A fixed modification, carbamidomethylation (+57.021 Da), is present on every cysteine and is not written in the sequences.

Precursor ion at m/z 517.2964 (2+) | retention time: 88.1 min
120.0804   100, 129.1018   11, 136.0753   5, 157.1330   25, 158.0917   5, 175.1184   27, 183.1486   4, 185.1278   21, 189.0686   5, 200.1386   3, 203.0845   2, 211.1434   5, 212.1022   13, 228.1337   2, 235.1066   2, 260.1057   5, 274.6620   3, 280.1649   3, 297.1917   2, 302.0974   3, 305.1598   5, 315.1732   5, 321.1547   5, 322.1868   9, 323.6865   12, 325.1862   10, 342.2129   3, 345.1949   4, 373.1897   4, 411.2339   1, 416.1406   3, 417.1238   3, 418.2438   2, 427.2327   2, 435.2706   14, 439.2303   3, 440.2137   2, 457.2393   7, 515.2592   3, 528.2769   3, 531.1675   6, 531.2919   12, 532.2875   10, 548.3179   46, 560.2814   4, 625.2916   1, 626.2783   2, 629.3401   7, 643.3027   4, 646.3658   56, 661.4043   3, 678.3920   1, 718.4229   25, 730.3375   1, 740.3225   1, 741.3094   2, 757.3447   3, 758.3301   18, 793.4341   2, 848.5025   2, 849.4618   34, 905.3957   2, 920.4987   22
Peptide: IAMGIPLYR
Confidence in the match: 0.99
Modified residues: none
Theoretical neutral mass: 1032.5790 Da
Precursor mass error: -0.7 ppm
Bonds covered: 6 of 8
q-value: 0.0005
Protein: Acetyl-CoA carboxylase 1 (ACACA, Q13085)
Species: Homo sapiens
Termini: one end was not made by the enzyme
Residues the ladder does not order: P6-Y8
Labelled peaks: y1 +R = 175.1184; y4 +PLY = 548.3179; y4(2+) = 274.6620; y5 +I = 661.4043; y6 +G = 718.4229; y7 +M = 849.4618; y8 +A = 920.4987; b2 +IA = 185.1278; b4 +MG = 373.1897; y1-NH3 = 158.0917; y2-NH3 = 321.1547; y4-NH3 = 531.2919; b7-H2O = 678.3920; a2 = 157.1330; a4 = 345.1949; int(AMG) = 260.1057; imm. Y = 136.0753

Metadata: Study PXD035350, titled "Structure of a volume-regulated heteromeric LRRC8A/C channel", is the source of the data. Species listed for the study: Homo sapiens and Mus musculus. Digestion was done with trypsin. The instrument used was Orbitrap Exploris 480.